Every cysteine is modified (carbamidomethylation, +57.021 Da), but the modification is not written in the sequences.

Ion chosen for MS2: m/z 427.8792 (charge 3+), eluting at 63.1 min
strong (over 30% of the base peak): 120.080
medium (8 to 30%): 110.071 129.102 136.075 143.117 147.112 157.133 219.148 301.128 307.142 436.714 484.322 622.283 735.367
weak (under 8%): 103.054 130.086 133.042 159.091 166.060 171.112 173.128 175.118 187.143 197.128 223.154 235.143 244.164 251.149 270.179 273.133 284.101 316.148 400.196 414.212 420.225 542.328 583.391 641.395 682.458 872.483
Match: FVYHLSDLCK
Estimated confidence: 0.99
Calculated mass: 1280.6223 Da; Cleavages seen: 6 of 9; Source protein: Immunoglobulin J chain (JCHAIN, P01591); Protein's organism: Homo sapiens; Measured neutral mass: 1280.616 Da; Stretches of unproven order: F1-Y3, S6-D7
Explained peaks: 147.112 [y1], 307.142 [y2], 420.225 [y3], 622.283 [y5], 735.367 [y6], 436.714 [y7²⁺], 129.102 [y1-H2O], 130.086 [y1-NH3], 219.148 [a2], 223.154 [int. HL-CO], 251.149 [int. HL], 273.133 [int. YH-CO], 301.128 [int. YH], 316.148 [int. LSD], 400.196 [int. VYH], 414.212 [int. YHL], 110.071 [immonium H], 120.080 [immonium F], 133.042 [immonium C(cam)], 136.075 [immonium Y]

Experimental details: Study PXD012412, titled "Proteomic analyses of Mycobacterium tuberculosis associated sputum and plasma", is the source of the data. Species listed for the study: Mycobacterium tuberculosis and Homo sapiens. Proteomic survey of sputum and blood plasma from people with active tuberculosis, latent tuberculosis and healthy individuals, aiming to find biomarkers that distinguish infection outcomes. The sample: extract: FASP tryptic digest. Proteins were proteolysed with trypsin. MS instrument: Q Exactive | fragmentation: HCD.